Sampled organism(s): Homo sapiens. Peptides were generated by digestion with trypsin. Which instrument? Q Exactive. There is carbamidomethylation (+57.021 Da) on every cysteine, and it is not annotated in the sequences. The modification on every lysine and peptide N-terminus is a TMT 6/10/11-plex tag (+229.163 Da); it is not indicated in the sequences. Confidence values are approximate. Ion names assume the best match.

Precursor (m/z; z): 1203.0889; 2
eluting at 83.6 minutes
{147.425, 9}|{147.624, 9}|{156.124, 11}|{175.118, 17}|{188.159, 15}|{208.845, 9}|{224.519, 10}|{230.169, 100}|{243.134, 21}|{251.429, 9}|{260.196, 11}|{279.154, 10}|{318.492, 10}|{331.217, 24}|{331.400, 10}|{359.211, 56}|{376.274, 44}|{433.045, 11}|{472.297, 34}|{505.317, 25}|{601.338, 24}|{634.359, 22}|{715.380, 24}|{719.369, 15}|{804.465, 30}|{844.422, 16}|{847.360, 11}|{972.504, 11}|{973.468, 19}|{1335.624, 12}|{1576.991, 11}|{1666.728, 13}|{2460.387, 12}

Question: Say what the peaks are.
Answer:
376.274: y1 +K
505.317: y2 +E
634.359: y3 +E
804.465: y5 +GL
359.211: b1 +E
472.297: b2 +L
601.338: b3 +E
715.380: b4 +N
844.422: b5 +E
973.468: b6 +E
331.217: a1
243.134: internal LE
230.169: cleaved tag

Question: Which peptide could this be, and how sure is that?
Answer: ELENEENQEEQGLEEK
Certainty: very high, 99%

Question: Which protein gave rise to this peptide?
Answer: Protein NOXP20 (FAM114A1, Q8IWE2), residues 346 to 361.

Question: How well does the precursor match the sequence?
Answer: The calculated m/z is 1203.0896, so the error is -0.6 ppm.